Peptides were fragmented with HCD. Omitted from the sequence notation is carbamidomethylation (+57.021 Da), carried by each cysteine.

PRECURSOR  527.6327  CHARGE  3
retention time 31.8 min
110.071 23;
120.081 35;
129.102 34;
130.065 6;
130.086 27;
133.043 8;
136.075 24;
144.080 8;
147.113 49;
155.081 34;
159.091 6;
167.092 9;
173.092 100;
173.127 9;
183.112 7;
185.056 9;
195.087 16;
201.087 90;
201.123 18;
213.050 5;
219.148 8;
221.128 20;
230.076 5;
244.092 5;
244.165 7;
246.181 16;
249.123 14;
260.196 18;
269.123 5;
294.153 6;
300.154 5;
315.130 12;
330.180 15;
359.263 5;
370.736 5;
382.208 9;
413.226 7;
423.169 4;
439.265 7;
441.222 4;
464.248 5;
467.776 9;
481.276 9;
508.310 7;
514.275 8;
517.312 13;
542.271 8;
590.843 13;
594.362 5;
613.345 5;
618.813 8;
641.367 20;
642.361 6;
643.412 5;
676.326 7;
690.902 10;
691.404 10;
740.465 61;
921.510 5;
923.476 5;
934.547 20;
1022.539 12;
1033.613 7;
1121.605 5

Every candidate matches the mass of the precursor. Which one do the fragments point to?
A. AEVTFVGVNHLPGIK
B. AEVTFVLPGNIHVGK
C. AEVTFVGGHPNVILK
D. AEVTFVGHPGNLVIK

D
Counting the matched b and y ions gives 12 for A, 10 for B, 12 for C and 16 for D.

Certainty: 0.99
Peak labels: [(110.071, "immonium H"), (120.081, "immonium F"), (129.102, "y1-H2O"), (130.086, "y1-NH3"), (147.113, "y1"), (155.081, "internal PG"), (167.092, "internal GH-CO"), (173.092, "a2"), (173.127, "internal VT-CO"), (183.112, "internal VT-H2O"), (195.087, "internal GH"), (201.087, "b2"), (201.123, "internal VT"), (221.128, "internal TF-CO"), (249.123, "internal TF"), (260.196, "y2"), (269.123, "internal PGN"), (294.153, "internal VGH"), (300.154, "b3"), (359.263, "y3"), (370.736, "y7(2+)"), (382.208, "internal PGNL"), (439.265, "y8(2+)"), (441.222, "internal FVGH"), (467.776, "y9(2+)"), (481.276, "internal PGNLV"), (517.312, "y10(2+)"), (590.843, "y11(2+)"), (594.362, "internal PGNLVI"), (641.367, "y12(2+)"), (643.412, "y6"), (690.902, "y13(2+)"), (691.404, "y13(2+)+i"), (740.465, "y7"), (934.547, "y9"), (1033.613, "y10")]